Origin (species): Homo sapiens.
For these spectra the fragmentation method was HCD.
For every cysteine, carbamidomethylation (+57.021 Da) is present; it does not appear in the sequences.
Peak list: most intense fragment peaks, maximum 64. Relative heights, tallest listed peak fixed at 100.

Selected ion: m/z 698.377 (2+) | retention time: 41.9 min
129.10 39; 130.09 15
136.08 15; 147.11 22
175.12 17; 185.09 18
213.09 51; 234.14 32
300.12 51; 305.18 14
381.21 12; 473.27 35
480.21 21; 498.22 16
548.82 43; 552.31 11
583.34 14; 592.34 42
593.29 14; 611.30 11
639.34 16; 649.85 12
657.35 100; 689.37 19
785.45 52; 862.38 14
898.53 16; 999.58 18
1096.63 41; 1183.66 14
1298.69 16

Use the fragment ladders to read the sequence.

With a charge of 2+, the precursor at m/z 698.377 amounts to 1394.739 Da as a neutral molecule.

y-ion series, C-terminus onward, starting at 19.018 (water plus a proton):
y1 147.11: +128.09 = K
y2 234.14: +87.03 = S
y3 305.18: +71.04 = A
y5 473.27: +168.09 = a mass that would fit A + P
y7 657.35: +184.08 = a mass that would fit P + S
y8 785.45: +128.10 = K
y9 898.53: +113.08 = L/I
y10 999.58: +101.05 = T
y11 1096.63: +97.05 = P
y12 1183.66: +87.03 = S
y13 1298.69: +115.03 = D
Final y -> MH+: 97.06 = P

b series, N-terminal residue first, counted from a proton (1.007):
b2 213.09: +212.08 = a mass that would fit D + P
b3 300.12: +87.03 = S
b5 498.22: +198.10 = a mass that would fit P + T
b6 611.30: +113.08 = L/I

Reading, N- to C-terminus: PDSPTLK[184.08 Da][168.09 Da]ASK (unresolved stretches are given as masses). I and L are not distinguished.

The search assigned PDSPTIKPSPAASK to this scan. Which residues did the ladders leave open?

PS weighs 184.085, for the gap of 184.08.
PA weighs 168.090, for the gap of 168.09.
Total: 1394.741 Da calculated, 1394.739 Da from the precursor.

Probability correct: 99%
Fragment matches: {"657.35": "y7", "785.45": "y8", "300.12": "b3", "213.09": "b2", "548.82": "y11^2", "592.34": "y12^2", "1096.63": "y11", "129.10": "y1-H2O", "473.27": "y5", "234.14": "y2", "147.11": "y1", "480.21": "b5-H2O", "689.37": "p-H2O^2", "185.09": "a2", "999.58": "y10", "898.53": "y9", "1298.69": "y13", "639.34": "y7-H2O", "498.22": "b5", "130.09": "y1-NH3", "305.18": "y3", "593.29": "b6-H2O", "1183.66": "y12", "649.85": "y13^2", "611.30": "b6"}